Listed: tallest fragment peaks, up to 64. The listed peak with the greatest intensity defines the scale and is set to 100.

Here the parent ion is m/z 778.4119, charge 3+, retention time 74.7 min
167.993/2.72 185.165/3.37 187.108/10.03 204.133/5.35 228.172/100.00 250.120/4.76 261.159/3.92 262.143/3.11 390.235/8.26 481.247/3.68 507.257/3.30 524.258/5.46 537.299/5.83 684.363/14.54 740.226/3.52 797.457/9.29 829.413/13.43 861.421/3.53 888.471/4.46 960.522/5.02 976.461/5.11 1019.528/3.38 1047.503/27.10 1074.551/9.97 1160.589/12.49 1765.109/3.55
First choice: ELDRDTVFALVNYIFFK[+58.0055]GK
Posterior probability: 0.70
Lower-ranked matches: ELDRDTVFALVNYIFFKGK[+58.0055], 0.05; none of these, 0.25
What each peak is (first sequence):
  187.11 y2-NH3
  204.13 y2
  261.16 internal IF
  390.24 y3
  524.26 b9^2
  537.30 y4
  684.36 y5
  797.46 y6
  829.41 b7
  960.52 y7
  976.46 b8
  1047.50 b9
  1074.55 y8
  1160.59 b10

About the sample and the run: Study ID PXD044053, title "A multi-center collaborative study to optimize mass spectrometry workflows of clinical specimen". Sample: Homo sapiens. Peptides were generated by digestion with trypsin. MS2 fragmentation method: HCD.